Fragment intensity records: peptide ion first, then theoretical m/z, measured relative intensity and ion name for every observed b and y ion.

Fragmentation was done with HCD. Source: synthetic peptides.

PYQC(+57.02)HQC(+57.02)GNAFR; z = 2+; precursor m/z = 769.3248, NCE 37
1. 175.1190=5400 [y1]
2. 261.1234=5297 [b2]
3. 389.1819=5297 [b3]
4. 495.2221=3401 [y8²⁺]
5. 549.2126=900 [b4]
6. 564.2889=3798 [y5]
7. 720.7984=1400 [y11²⁺]
8. 724.3195=5800 [y6]
9. 852.3781=8197 [y7]
10. 989.4370=9999 [y8]
11. 1149.4677=5800 [y9]
12. 1277.5262=3300 [y10]

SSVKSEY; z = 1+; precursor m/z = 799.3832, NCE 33
1. 175.0713=1300 [b2]
2. 274.1397=1100 [b3]
3. 311.1237=500 [y2]
4. 398.1558=600 [y3]
5. 402.2347=2800 [b4]
6. 489.2667=6298 [b5]
7. 526.2507=9999 [y4]
8. 618.3093=5898 [b6]
9. 625.3192=2600 [y5]

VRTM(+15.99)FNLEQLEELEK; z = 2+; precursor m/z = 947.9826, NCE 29
1. 147.1128=9999 [y1]
2. 256.1768=2300 [b2]
3. 276.1554=8900 [y2]
4. 389.2395=9101 [y3]
5. 439.7313=1300 [b7²⁺]
6. 504.2599=2800 [b4]
7. 518.2820=7900 [y4]
8. 568.2819=6699 [b9²⁺]
9. 624.8239=6098 [b10²⁺]
10. 647.3246=6000 [y5]
11. 651.3283=1100 [b5]
12. 689.3452=6098 [b11²⁺]
13. 753.8665=6298 [b12²⁺]
14. 760.4087=3200 [y6]
15. 765.3712=1500 [b6]
16. 810.4085=2199 [b13²⁺]
17. 874.9298=2300 [b14²⁺]
18. 878.4553=2700 [b7]
19. 888.4673=2900 [y7]
20. 898.4484=1800 [y14²⁺]
21. 1007.4979=8197 [b8]
22. 1017.5099=1999 [y8]
23. 1130.5940=1100 [y9]
24. 1135.5564=7797 [b9]
25. 1244.6368=1800 [y10]
26. 1248.6405=6098 [b10]
27. 1377.6831=6498 [b11]
28. 1506.7257=9701 [b12]
29. 1619.8098=5097 [b13]
30. 1748.8524=5400 [b14]

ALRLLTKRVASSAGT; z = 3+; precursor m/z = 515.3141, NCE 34
1. 120.0655=6279 [y1]
2. 177.0870=2790 [y2]
3. 185.1284=349 [b2]
4. 341.2296=814 [b3]
5. 454.3136=233 [b4]
6. 476.8244=698 [b8²⁺]
7. 526.3586=233 [b9²⁺]
8. 561.8771=814 [b10²⁺]
9. 567.3977=465 [b5]
10. 605.3931=814 [b11²⁺]
11. 648.9092=5463 [b12²⁺]
12. 684.4277=8720 [b13²⁺]
13. 712.9384=9999 [b14²⁺]